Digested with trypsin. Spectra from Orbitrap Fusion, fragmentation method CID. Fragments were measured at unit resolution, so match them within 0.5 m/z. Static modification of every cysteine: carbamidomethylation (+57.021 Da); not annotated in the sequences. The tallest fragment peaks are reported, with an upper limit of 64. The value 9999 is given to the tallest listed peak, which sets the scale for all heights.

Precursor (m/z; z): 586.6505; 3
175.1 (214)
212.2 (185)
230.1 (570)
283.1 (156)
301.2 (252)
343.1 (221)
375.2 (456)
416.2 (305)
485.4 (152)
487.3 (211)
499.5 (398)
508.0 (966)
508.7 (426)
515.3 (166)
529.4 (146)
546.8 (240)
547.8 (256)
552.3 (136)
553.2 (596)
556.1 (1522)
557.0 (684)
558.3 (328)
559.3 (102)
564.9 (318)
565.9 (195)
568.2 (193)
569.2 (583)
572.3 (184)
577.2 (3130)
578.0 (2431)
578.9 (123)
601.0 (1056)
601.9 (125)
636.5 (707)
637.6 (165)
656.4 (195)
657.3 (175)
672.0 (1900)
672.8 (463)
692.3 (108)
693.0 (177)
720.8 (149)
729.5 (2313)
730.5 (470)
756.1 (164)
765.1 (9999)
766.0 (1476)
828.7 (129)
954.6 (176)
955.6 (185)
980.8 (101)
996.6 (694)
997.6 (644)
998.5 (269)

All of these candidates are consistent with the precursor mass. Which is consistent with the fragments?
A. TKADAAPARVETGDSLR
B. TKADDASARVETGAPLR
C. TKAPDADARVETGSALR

A.

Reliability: almost certain, 99%
Peaks accounted for: y_15(2+) 765.1; y_14(2+) 729.5; y_13(2+) 672.0; b_11(2+) 556.1; y_11(2+) 601.0; y_9-H2O(2+) 508.0; y_12(2+) 636.5; y_16(3+) 553.2; b_2 230.1; y_3 375.2; b_6 558.3; b_4 416.2; b_3 301.2; y_1 175.1; b_5 487.3; b_6 iso1 559.3